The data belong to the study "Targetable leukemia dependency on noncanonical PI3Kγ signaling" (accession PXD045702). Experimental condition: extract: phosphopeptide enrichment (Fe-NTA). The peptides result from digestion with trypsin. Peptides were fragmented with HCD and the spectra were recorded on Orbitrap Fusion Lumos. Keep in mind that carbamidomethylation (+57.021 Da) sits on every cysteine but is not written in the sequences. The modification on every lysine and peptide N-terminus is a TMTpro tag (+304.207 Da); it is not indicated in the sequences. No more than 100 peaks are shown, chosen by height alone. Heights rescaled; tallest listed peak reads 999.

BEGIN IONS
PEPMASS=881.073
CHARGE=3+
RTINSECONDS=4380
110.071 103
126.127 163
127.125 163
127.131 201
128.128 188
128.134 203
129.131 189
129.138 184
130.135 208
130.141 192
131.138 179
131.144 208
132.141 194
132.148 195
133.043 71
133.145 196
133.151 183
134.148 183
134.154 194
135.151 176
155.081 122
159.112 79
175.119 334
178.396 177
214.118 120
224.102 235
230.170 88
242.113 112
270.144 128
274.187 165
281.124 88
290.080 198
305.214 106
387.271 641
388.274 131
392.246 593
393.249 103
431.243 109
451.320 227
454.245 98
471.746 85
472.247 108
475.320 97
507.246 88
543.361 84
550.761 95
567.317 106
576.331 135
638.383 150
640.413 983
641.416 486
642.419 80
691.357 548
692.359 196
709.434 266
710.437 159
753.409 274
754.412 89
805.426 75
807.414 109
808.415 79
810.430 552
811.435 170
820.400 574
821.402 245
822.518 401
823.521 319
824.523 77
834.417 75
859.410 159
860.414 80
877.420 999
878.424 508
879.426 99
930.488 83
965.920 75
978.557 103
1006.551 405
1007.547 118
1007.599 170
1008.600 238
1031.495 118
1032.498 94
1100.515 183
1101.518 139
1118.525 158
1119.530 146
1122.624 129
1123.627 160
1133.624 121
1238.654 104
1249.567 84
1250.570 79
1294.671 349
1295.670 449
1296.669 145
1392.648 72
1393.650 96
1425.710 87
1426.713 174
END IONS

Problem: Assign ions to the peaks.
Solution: 175.119 is y1; 274.187 is y2; 387.271 is y3; 543.361 is y5; 640.413 is y6; 807.414 is y7; 1392.648 is y13; 392.246 is b1; 576.331 is b3; 691.357 is b4; 820.400 is b5; 877.420 is b6; 1031.495 is b8; 1118.525 is b9; 1249.567 is b10; 709.434 is y7-H3PO4; 822.518 is y8-H3PO4; 1007.599 is y10-H3PO4; 1122.624 is y11-H3PO4; 1294.671 is y13-H3PO4; 1425.710 is y14-H3PO4; 859.410 is b6-H2O; 1100.515 is b9-H2O; 155.081 is internal GP; 224.102 is internal PGS-H2O; 242.113 is internal PGS; 305.214 is cleaved tag; 126.127 is reporter; 127.125 is reporter; 127.131 is reporter; 128.128 is reporter; 128.134 is reporter; 129.131 is reporter; 129.138 is reporter; 130.135 is reporter; 130.141 is reporter; 131.138 is reporter; 131.144 is reporter; 132.141 is reporter; 132.148 is reporter; 133.145 is reporter; 133.151 is reporter; 134.148 is reporter; 134.154 is reporter; 135.151 is reporter; 388.274 is y3 iso1; 393.249 is b1 iso1; 641.416 is y6 iso1; 642.419 is y6 iso2; 692.359 is b4 iso1; 710.437 is y7-H3PO4 iso1; 808.415 is y7 iso1; 821.402 is b5 iso1; 823.521 is y8-H3PO4 iso1; 824.523 is y8-H3PO4 iso2; 860.414 is b6-H2O iso1; 878.424 is b6 iso1; 879.426 is b6 iso2; 1032.498 is b8 iso1; 1101.518 is b9-H2O iso1; 1119.530 is b9 iso1; 1123.627 is y11-H3PO4 iso1; 1250.570 is b10 iso1; 1295.670 is y13-H3PO4 iso1; 1296.669 is y13-H3PO4 iso2; 1393.650 is y13 iso1

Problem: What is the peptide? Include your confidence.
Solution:
* SPSDEGPGSMGDDGQLS[Phospho]PGVLVR - confident, 99%